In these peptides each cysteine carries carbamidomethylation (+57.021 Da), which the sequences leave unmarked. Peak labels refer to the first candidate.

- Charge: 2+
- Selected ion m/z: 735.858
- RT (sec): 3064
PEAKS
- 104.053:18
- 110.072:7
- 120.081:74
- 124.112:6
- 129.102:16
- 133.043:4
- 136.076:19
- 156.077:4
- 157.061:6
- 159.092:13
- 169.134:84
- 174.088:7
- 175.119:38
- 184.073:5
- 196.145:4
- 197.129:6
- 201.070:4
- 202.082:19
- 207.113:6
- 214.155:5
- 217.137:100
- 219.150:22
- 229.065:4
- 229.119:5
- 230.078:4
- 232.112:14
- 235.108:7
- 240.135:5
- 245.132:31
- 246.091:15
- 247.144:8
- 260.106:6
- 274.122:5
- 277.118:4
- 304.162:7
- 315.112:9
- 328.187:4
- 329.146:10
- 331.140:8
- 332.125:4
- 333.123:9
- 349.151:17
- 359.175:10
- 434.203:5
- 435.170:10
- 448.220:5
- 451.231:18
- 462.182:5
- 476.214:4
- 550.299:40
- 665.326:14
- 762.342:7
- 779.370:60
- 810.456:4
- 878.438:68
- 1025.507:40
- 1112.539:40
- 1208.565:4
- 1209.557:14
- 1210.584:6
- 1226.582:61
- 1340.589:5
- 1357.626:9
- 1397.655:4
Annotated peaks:
- imm M, 104.053
- imm F, 120.081
- internal NS-CO, 174.088
- y1, 175.119
- internal NS-H2O, 184.073
- internal NS, 202.082
- internal SF-CO, 207.113
- a2, 217.137
- internal FV-CO, 219.150
- internal ND, 230.078
- internal SF, 235.108
- b2, 245.132
- internal MN, 246.091
- internal FV, 247.144
- internal FE, 277.118
- y2, 304.162
- internal MNS-H2O, 315.112
- internal VND, 329.146
- internal NSF-H2O, 331.140
- internal MNS, 333.123
- internal NSF, 349.151
- b3, 359.175
- y3-NH3, 434.203
- internal NSFV, 448.220
- y3, 451.231
- internal FVND, 476.214
- y4, 550.299
- y5, 665.326
- y6-NH3, 762.342
- y6, 779.370
- y7, 878.438
- y8, 1025.507
- y9, 1112.539
- y10-H2O, 1208.565
- y10-NH3, 1209.557
- y10, 1226.582
- y11-NH3, 1340.589
- y11, 1357.626
Candidates:
#1 IMNSFVNDVFER, 99%
Mods: none | Chemical formula: C65H99N17O20S | Intensity explained: 77% | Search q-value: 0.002 | Peptide ends: one end was not made by the enzyme | Order not fixed by the main ion series: none

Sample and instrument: Source organism: Macrostomum lignano. Recorded for this sample: strain: DV1; material: tail tissue; extract: deglycosylated. The proteins were cleaved with trypsin. Fragmentation: HCD; instrument: Q Exactive.